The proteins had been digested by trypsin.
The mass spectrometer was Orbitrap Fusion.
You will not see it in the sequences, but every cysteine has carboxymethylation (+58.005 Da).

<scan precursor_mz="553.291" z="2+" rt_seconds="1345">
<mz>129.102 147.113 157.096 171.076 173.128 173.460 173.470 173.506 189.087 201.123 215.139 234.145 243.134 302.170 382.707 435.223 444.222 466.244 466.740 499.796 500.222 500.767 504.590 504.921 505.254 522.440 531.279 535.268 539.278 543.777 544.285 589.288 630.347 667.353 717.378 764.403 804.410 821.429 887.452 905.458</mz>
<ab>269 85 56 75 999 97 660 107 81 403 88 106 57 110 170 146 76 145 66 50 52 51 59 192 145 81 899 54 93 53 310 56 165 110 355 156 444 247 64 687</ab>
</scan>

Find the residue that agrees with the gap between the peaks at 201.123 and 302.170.
The gap comes to 101.047. The residue that fits is threonine (T), residue mass 101.048.

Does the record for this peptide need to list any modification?
None to report.

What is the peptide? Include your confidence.
1. SLTSSVPAESK | very strong

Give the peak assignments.
y1-H2O+ 129.102 | y1+ 147.113 | internal TS-H2O 171.076 | a2+ 173.128 | internal TS 189.087 | b2+ 201.123 | internal LT 215.139 | y2+ 234.145 | b3+ 302.170 | y10-H2O++ 500.767 | y5+ 531.279 | prec-H2O++ 544.285 | y6+ 630.347 | y7+ 717.378 | y8+ 804.410 | y9-H2O+ 887.452 | y9+ 905.458

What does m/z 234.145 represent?
The ion y2+ gives the peak at m/z 234.145; it corresponds to the last 2 residues (SK), charge 1+.

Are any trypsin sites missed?
Count: 0.

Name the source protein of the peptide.
Calpastatin (CAST, P12675), residues 134 to 144 (shared; other genes: 24).

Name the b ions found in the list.
b2 and b3.